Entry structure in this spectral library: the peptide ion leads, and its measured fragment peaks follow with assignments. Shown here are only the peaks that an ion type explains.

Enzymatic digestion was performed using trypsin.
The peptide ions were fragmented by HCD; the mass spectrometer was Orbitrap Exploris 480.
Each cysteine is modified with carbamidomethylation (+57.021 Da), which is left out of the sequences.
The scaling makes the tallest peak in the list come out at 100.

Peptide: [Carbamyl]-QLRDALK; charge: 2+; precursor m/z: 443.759
129.102 / 88 [y1-H2O]; 130.086 / 96 [y1-NH3]; 144.077 / 9 [a1]; 147.113 / 100 [y1]; 157.134 / 5 [int. AL-CO];
172.072 / 20 [b1]; 185.129 / 4 [int. AL]; 260.197 / 9 [y2]; 270.133 / 6 [b4-NH3++]; 331.235 / 14 [y3];
435.245 / 32 [prec-NH3++]; 441.257 / 5 [b3]; 446.262 / 12 [y4]; 539.255 / 19 [b4-NH3]; 556.282 / 35 [b4];
599.326 / 21 [a5]; 602.362 / 7 [y5]; 610.294 / 23 [b5-NH3]; 627.321 / 69 [b5]; 712.410 / 47 [a6];
715.449 / 20 [y6]; 723.378 / 24 [b6-NH3]; 740.406 / 57 [b6]
ID confidence: strong, 85%

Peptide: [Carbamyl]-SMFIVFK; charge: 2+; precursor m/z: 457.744
120.081 / 63 [immonium F]; 129.102 / 27 [y1-H2O]; 130.086 / 13 [y1-NH3]; 131.045 / 26 [b1]; 147.113 / 40 [y1];
185.165 / 6 [int. IV-CO]; 213.159 / 14 [int. IV]; 219.149 / 7 [int. VF-CO]; 233.165 / 23 [int. FI-CO]; 244.075 / 16 [b2-H2O];
247.144 / 6 [int. VF]; 251.121 / 16 [int. MF-CO]; 261.160 / 50 [int. FI]; 262.086 / 11 [b2]; 276.171 / 7 [y2-H2O];
279.116 / 15 [int. MF]; 294.181 / 100 [y2]; 360.227 / 23 [int. FIV]; 392.201 / 14 [int. MFI]; 393.250 / 49 [y3];
409.152 / 10 [b3]; 506.334 / 35 [y4]; 653.402 / 87 [y5]; 784.442 / 19 [y6]
ID confidence: strong, 90%